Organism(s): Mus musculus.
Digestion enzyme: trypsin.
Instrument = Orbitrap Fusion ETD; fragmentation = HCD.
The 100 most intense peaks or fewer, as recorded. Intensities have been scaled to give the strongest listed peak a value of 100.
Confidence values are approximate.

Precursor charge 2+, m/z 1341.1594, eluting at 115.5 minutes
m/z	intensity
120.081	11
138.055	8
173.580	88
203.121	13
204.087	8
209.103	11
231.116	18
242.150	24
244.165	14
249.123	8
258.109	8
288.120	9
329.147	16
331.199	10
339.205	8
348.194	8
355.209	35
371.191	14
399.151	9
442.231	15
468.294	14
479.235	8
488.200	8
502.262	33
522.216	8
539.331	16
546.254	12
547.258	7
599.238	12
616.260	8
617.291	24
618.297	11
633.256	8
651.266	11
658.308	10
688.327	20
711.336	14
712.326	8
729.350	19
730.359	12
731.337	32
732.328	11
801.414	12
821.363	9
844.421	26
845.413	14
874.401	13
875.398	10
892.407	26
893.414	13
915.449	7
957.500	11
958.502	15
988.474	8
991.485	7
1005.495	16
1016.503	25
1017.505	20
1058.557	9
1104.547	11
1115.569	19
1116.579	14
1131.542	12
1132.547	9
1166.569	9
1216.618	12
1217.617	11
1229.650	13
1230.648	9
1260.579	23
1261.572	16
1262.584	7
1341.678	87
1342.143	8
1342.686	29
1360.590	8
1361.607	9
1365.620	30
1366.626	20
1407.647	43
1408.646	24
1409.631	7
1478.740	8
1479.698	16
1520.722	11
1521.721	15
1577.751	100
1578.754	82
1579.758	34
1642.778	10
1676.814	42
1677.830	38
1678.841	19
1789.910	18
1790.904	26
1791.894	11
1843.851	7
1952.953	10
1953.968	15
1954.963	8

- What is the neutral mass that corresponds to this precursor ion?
  That works out to 2680.304 Da: (m/z − 1.00728) × 2.

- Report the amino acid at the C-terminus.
  That is lysine (K).

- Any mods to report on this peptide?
  Yes; methylthio (MMTS) blocking on C19.

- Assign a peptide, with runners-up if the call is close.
  LQEASEAYLVGLFEDTNLC(mmts)AIHAK
Est. probability: 0.90
Next best: nothing close

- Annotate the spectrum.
  - imm(F), 120.08
- int HA, 209.10
- b2+, 242.15
- int QE, 258.11
- int EAS, 288.12
- int QEA, 329.15
- int AYL, 348.19
- y3+, 355.21
- b3+, 371.19
- b4+, 442.23
- y4+, 468.29
- y5+, 539.33
- b6+, 658.31
- y6+, 688.33
- b7-H2O+, 711.34
- b7-NH3+, 712.33
- b7+, 729.35
- b7+ 13C, 730.36
- y7+, 801.41
- b8-H2O+, 874.40
- b8-H2O+ 13C, 875.40
- b8+, 892.41
- b8+ 13C, 893.41
- y8+, 915.45
- b9-NH3+, 988.47
- b9+, 1005.50
- y9+, 1016.50
- y9+ 13C, 1017.51
- b10+, 1104.55
- y10+, 1131.54
- y10+ 13C, 1132.55
- y11+, 1260.58
- y11+ 13C, 1261.57
- y11+ 13C2, 1262.58
- y12+, 1407.65
- y12+ 13C, 1408.65
- y13+, 1520.72
- y13+ 13C, 1521.72
- y14+, 1577.75
- y14+ 13C, 1578.75
- y14+ 13C2, 1579.76
- y15+, 1676.81
- y15+ 13C, 1677.83
- y15+ 13C2, 1678.84
- y16+, 1789.91
- y16+ 13C, 1790.90
- y16+ 13C2, 1791.89
- y17+, 1952.95
- y17+ 13C, 1953.97
- y17+ 13C2, 1954.96

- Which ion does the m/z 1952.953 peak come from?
  m/z 1952.953 represents y17+, namely the last 17 residues (YLVGLFEDTNLCAIHAK), charge 1+.

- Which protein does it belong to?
  Histone H3.3 (H3-3a, P84244), residues 93 to 116; it is shared, with other genes numbering 5.

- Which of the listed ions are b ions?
  b2, b3, b4, b6, b7, b8, b9 and b10.

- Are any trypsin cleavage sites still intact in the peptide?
  None.